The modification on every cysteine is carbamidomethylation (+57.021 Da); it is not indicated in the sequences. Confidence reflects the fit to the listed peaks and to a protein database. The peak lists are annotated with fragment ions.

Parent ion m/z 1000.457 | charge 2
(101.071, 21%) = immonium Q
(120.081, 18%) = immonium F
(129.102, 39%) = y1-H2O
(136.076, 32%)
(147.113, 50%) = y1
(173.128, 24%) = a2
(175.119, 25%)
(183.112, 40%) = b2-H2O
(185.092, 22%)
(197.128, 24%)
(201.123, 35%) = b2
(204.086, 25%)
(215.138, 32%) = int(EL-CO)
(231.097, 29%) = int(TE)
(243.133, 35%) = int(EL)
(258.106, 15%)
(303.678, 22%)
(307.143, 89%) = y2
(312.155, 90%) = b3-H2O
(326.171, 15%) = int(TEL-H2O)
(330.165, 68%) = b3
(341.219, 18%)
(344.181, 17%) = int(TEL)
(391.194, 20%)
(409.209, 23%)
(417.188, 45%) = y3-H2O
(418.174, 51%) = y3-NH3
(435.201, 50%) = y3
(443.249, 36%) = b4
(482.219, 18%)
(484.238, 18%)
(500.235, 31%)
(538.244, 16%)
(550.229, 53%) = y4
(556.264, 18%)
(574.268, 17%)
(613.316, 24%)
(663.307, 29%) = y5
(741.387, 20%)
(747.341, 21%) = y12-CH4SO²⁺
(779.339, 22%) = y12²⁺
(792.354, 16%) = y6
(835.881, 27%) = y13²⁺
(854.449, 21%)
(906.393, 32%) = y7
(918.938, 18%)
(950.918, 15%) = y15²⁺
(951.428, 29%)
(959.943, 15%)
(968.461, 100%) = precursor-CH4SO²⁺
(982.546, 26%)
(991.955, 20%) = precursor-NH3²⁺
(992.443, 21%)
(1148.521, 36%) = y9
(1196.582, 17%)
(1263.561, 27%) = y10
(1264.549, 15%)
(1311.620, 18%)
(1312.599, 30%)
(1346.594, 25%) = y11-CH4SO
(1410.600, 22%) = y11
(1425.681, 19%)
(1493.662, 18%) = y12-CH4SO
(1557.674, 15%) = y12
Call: VTELFM(ox)DNKNELDQCK
Estimated confidence: 0.99
Chemical formula: C83H134N22O31S2; Theoretical neutral mass: 1998.9027 Da; Bonds covered: 14 of 15; Protein match: Kinesin-like protein KIF11 (KIF11, P52732); Location: 436-451

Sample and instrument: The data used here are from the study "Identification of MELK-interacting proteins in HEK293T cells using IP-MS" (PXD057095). The analysed material came from Homo sapiens. The study looks for actin-binding proteins that interact with the kinase MELK, which supports coronavirus infection by stabilising the actin cytoskeleton. HEK293T cells were transfected with FLAG-tagged MELK or an empty vector, and anti-FLAG co-immunoprecipitates were identified by mass spectrometry. The sample: strain: HEK293T; material: cell lysate; extract: anti-FLAG immunoprecipitate, 3×FLAG peptide eluate; time: 48 h after transfection. Protease used: trypsin. Fragmentation: HCD; instrument: Q Exactive HF.